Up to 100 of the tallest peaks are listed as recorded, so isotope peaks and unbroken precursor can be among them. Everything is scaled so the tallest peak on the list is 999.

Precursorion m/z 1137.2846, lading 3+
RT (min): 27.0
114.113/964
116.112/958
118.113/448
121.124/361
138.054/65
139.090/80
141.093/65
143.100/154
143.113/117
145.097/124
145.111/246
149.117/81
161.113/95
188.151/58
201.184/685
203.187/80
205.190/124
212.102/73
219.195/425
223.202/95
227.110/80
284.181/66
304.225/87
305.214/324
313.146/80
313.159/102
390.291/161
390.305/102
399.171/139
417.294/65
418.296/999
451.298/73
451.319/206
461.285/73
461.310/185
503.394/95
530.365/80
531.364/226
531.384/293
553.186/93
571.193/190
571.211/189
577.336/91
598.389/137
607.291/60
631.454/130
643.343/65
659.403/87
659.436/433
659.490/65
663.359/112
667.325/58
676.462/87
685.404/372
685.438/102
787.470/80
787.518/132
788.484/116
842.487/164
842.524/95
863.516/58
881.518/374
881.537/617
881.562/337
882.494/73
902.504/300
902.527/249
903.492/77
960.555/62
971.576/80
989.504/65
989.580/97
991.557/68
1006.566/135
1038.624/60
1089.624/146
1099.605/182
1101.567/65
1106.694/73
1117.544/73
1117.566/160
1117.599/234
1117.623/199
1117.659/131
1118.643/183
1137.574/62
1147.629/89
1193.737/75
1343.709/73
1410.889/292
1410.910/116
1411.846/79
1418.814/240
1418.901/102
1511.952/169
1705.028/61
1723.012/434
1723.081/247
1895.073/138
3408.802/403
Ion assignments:
| m/z | ion |
|---|---|
| 451.319 | y1 |
| 598.389 | y2 |
| 685.404 | y3 |
| 881.537 | y5 |
| 1410.889 | y7 |
| 1511.952 | y8 |
| 1723.012 | y10 |
| 1895.073 | y12 |
| 418.296 | b1 |
| 531.384 | b2 |
| 659.436 | b3 |
| 902.527 | b5 |
| 1117.623 | b7 |
| 1343.709 | b9 |
| 863.516 | y5-H2O |
| 1705.028 | y10-H2O |
| 1099.605 | b7-H2O |
| 390.305 | a1 |
| 503.394 | a2 |
| 631.454 | a3 |
| 1089.624 | a7 |
| 305.214 | intact tag |
| 114.113 | reporter ion |
| 116.112 | reporter ion |
| 118.113 | reporter ion |
Peptide: (itraq8)-LLQQDSQPEGDGDPNTPK(itraq8)PVSFK(itraq8), 99%
PTMs: an iTRAQ 8-plex tag on the N-terminus, an iTRAQ 8-plex tag on K18 and an iTRAQ 8-plex tag on K23
Molecular formula: C129[13C]21H241N38[15N]3O48
Monoisotopic mass: 3408.8293 Da
Error: +0.8 ppm
Taxon: Felis catus
Order taken from the database: Q4-D5, S6-Q7, P8-E9, G10-D11, G12-D13, P14-N15, P17-K18, P19-V20

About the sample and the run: The sample was sourced from Felis catus. Experimental condition: time: 7 days post-infection. The peptides come from proteins digested with trypsin. MS instrument: TripleTOF 5600.